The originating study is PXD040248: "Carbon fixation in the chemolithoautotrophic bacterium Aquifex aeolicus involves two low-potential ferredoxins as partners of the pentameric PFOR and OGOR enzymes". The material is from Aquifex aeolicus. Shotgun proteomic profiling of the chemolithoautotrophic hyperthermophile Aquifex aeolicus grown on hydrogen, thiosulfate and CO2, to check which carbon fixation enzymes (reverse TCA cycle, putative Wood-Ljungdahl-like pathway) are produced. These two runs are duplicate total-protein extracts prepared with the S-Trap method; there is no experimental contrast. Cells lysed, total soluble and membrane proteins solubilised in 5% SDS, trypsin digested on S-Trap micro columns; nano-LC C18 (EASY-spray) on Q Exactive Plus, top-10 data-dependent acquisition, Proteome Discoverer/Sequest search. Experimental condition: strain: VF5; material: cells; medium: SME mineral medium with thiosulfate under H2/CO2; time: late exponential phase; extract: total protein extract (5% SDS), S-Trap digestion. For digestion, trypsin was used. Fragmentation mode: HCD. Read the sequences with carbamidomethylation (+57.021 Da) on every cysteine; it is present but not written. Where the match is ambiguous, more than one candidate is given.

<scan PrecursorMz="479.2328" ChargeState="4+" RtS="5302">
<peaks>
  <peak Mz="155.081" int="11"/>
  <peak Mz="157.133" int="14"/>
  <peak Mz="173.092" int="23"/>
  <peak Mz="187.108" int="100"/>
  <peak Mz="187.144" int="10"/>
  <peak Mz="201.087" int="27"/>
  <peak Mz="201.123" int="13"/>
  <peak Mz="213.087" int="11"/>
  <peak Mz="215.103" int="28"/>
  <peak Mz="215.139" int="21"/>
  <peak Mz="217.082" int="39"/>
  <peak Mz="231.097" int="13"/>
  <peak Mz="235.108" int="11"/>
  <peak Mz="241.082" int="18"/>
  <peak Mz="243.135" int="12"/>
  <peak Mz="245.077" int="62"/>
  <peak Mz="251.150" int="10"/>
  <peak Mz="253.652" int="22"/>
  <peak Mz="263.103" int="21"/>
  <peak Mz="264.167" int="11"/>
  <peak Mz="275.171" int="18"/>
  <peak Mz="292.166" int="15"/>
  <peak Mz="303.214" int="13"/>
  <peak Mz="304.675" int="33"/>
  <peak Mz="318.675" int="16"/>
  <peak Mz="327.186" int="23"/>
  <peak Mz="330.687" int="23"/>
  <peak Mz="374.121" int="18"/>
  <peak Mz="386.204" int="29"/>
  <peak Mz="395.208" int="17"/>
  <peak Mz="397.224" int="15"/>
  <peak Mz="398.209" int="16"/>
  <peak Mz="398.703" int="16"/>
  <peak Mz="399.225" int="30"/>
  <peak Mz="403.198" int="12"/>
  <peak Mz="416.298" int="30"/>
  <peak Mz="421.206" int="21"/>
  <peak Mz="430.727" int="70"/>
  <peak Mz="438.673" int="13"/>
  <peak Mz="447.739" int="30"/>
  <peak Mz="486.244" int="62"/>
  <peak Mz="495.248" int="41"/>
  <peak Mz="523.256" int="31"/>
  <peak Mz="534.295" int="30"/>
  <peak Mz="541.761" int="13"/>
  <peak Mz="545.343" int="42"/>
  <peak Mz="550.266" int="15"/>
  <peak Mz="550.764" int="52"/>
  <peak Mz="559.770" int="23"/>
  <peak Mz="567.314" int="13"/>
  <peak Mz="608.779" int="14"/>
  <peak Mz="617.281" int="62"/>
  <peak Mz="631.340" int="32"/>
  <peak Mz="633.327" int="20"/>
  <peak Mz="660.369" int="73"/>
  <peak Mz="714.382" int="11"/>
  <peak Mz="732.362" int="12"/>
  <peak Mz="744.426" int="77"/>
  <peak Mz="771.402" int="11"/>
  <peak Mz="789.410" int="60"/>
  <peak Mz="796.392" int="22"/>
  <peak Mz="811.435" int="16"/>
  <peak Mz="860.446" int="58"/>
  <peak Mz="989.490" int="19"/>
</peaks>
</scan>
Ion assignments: 660.369 y5 | 430.727 y7^2+ | 245.077 internal-DE | 486.244 y8-H2O^2+ | 617.281 y10^2+ | 789.410 y6 | 860.446 y7 | 550.764 y9-H2O^2+ | 545.343 y4 | 495.248 y8^2+ | 217.082 internal-DE-CO | 534.295 b4 | 416.298 y3 | 386.204 y6-H2O^2+ | 201.087 internal-EA | 173.092 internal-EA-CO | 559.770 y9^2+ | 330.687 y5^2+ | 796.392 b6 | 263.103 internal-FD | 421.206 b3 | 215.139 internal-EL-CO | 989.490 y8 | 374.121 internal-DEE | 395.208 y6^2+ | 292.166 b2 | 303.214 y2 | 243.135 internal-EL | 403.198 b3-H2O | 264.167 a2 | 771.402 y6-H2O | 235.108 internal-FD-CO
Best hit: YKELFDEEAEDELRK 99%
PTMs: none | Molecular formula: C84H128N20O31 | Monoisotopic mass: 1912.9054 Da | Mass error: -1.7 ppm | Bonds covered: 12 of 14 | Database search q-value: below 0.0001 | Source protein: Probable inorganic carbon transporter subunit DabA (dabA, O67026) | Position in protein: 800-814 | Precursor neutral mass: 1912.902 Da